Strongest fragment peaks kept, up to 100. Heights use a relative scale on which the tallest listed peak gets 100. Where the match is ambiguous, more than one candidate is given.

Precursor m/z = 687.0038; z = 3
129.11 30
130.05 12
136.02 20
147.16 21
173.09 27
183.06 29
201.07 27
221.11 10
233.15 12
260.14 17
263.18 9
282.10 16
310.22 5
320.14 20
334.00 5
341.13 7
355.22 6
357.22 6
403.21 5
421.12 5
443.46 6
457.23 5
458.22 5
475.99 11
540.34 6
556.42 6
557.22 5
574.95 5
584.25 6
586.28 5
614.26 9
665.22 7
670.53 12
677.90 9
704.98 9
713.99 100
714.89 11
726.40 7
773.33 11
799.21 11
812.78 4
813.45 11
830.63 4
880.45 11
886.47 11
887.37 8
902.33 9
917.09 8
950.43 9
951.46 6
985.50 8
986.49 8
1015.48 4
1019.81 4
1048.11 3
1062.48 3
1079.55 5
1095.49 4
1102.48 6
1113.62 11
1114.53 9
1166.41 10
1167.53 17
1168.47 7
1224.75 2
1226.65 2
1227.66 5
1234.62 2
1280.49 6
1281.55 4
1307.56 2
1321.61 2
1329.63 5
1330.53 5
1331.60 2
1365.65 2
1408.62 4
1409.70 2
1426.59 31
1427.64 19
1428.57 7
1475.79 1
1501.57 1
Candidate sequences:
#1 VTVYGIPYSEHSSYSELK - 0.99
Mass error: -2.4 ppm; Matched intensity: 59%; Bonds covered: 13 of 17; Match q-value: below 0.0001; Residues whose order the peaks leave open: V1-T2, G5-I6, Y14-E16
Peak labels:
- 713.99: y12²⁺
- 1426.59: y12
- 129.11: y1-H2O
- 183.06: b2-H2O
- 201.07: b2
- 173.09: a2
- 147.16: y1
- 136.02: imm Y
- 320.14: y5²⁺
- 1427.64: y12 M+1
- 260.14: y2
- 282.10: b3-H2O
- 813.45: y7
- 880.45: y15²⁺
- 799.21: y14²⁺
- 475.99: y4 or y8²⁺
- 1166.41: y10
- 950.43: y8
- 704.98: y12-H2O²⁺
- 665.22: y11²⁺
- 726.40: y6
- 540.34: y9²⁺
- 951.46: y8 M+1
- 1329.63: y11
- 1079.55: y9
- 458.22: y4-H2O
- 1330.53: y11 M+1
- 1408.62: y12-H2O
- 1062.48: y9-NH3
- 1409.70: y12-H2O M+1

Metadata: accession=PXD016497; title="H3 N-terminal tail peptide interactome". Organism of origin: Xenopus laevis. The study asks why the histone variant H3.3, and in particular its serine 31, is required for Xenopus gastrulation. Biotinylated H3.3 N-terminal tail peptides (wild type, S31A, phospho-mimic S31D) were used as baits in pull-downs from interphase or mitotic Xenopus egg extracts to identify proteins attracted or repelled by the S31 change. Experimental condition: material: egg extract; extract: biotinylated H3.3 N-terminal tail peptide pull-down, streptavidin beads. The protease used was trypsin. Instrument used: Orbitrap Fusion. Fragmentation used: HCD. Fragments were measured at unit resolution, so match them within 0.5 m/z.